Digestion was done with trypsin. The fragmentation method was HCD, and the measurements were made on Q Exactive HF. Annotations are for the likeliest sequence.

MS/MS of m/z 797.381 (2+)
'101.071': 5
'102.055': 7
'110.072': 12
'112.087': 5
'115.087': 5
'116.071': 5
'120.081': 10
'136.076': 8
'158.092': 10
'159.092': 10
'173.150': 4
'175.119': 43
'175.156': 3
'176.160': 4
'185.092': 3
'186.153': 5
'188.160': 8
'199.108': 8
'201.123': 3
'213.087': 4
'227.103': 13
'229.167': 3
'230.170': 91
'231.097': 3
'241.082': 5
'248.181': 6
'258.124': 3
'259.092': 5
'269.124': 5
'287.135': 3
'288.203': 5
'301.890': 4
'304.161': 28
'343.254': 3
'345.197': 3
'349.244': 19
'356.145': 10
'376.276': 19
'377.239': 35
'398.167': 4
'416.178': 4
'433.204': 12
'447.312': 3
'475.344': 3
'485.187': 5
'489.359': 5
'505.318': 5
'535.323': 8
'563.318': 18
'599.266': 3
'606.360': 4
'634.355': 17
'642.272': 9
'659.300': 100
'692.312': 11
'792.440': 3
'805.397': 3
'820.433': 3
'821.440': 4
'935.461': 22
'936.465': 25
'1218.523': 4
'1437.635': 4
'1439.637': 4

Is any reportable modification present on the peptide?
Yes, it bears a TMT 6/10/11-plex tag on the N-terminus.

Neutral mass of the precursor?
The value is 1592.747 Da, the product of (m/z − 1.00728) and 2.

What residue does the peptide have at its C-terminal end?
R, arginine.

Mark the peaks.
| m/z | ion |
|---|---|
| 102.055 | imm. E |
| 112.087 | imm. R-NH3 |
| 120.081 | imm. F |
| 158.092 | y1-NH3 |
| 159.092 | imm. W |
| 175.119 | y1 |
| 185.092 | internal-DP-CO |
| 199.108 | internal-PE-CO |
| 213.087 | internal-DP |
| 227.103 | internal-PE |
| 230.170 | whole tag |
| 231.097 | internal-EE-CO |
| 241.082 | internal-EE-H2O |
| 258.124 | internal-WA |
| 259.092 | internal-EE |
| 287.135 | y2-NH3 |
| 304.161 | y2 |
| 349.244 | a1 |
| 356.145 | internal-PEE |
| 377.239 | b1 |
| 416.178 | y3-NH3 |
| 433.204 | y3 |
| 485.187 | internal-PEEE |
| 535.323 | a2 |
| 563.318 | b2 |
| 606.360 | a3 |
| 634.355 | b3 |
| 642.272 | y5-NH3 |
| 659.300 | y5 |
| 792.440 | a4 |
| 820.433 | b4 |
| 935.461 | b5 |
| 936.465 | b5 iso1 |

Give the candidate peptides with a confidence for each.
(+229.16)-FWAWDPEEER
Assignment confidence: 99%

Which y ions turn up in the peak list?
y1, y2, y3 and y5.

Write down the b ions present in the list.
b1, b2, b3, b4 and b5.

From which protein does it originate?
LIM and calponin homology domains-containing protein 1 (Limch1, Q3UH68), residues 765 to 774.

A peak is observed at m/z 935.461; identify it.
You are looking at b5 at m/z 935.461, which corresponds to the first 5 residues (FWAWD), charge 1+.